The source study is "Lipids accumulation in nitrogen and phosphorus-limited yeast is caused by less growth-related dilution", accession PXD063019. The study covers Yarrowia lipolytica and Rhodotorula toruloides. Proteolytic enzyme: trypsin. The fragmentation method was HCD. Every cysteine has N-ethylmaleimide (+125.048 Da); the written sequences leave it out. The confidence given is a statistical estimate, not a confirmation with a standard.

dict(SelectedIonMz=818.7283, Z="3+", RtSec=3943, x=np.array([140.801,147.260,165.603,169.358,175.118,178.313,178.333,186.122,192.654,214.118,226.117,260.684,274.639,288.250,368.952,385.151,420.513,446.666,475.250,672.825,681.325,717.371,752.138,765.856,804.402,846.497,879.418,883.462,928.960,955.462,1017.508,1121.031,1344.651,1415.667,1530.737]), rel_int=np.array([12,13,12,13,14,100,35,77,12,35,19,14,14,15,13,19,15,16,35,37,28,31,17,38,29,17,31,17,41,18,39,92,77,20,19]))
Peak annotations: 175.118 y1 +R, 804.402 y6, 1017.508 y9 +GGV, 1344.651 y12 +PTE, 672.825 y12²⁺, 1415.667 y13 +A, 1530.737 y14 +D, 765.856 y14²⁺, 879.418 y16²⁺ +QV, 928.960 y17²⁺ +V, 1121.031 y20²⁺ +GCV, 214.118 b2 +NV, 186.122 a2, 385.151 int(VGC)
Candidate: NVGCVVQVDAPTEGGVTEYVHR (90%)
Modifications: only the fixed ones; Share of listed intensity explained: 55%; Stretches of unproven order: N1-V2, G3-V5, Q7-V8, P11-E13, G14-V16, T17-H21